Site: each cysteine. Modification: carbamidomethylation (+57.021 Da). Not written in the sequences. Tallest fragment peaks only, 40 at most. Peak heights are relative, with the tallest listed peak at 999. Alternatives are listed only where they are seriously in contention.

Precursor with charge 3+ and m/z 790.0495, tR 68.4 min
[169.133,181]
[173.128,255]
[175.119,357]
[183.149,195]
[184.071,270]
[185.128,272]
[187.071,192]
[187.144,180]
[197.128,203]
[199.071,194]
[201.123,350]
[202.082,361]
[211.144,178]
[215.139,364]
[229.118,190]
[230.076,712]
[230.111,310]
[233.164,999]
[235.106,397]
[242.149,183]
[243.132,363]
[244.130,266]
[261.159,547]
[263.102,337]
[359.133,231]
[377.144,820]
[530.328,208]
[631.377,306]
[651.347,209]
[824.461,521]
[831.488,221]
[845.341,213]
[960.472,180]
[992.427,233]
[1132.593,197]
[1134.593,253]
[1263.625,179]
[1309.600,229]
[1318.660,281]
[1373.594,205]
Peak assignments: y5 = 530.328; y6 +T = 631.377; y8 +SI = 831.488; y11 +SSE = 1134.593; y12 +E = 1263.625; b8 = 845.341
Best match: QGM[Oxidation]SPEQAFLESSESITGNIVK
Match confidence: strong, 90%
Chemical formula: C100H162N26O38S | Calculated monoisotopic mass: 2367.1264 Da | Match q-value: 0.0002 | Stretches of unproven order: Q1-A8, F9-L10, S12-E14, S15-I16, G18-K22

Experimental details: The sample derives from Phaeodactylum tricornutum. Sample conditions: material: cells. Protease for the digest: trypsin. Analysis was carried out on Q Exactive Plus.